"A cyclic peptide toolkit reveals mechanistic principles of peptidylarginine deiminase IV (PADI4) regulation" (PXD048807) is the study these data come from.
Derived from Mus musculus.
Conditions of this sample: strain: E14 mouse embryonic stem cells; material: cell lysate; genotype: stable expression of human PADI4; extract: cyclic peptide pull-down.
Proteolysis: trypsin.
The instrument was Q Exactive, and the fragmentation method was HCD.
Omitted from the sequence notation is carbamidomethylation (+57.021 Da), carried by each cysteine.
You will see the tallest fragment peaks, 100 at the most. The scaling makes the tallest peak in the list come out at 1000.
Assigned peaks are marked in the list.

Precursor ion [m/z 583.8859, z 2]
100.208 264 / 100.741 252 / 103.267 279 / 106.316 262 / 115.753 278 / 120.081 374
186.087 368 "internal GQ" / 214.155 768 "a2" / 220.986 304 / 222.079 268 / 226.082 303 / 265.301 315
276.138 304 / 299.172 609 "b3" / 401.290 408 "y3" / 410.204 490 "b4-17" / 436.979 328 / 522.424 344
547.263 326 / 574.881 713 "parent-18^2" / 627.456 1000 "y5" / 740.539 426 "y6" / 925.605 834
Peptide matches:
- QLGQLLLLLR (almost certain, 99%)
Mods: none
Elemental formula: C54H99N15O13
Error: +2.2 ppm
Share of listed intensity explained: 49%
Bond coverage: 4 of 9
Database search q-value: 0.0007
Protein match: TBC1 domain family member 17 (Tbc1d17, Q8BYH7)
Position in protein: 462-471
Measured neutral mass: 1165.757 Da
Residues whose order the peaks leave open: Q1-G3, L8-R10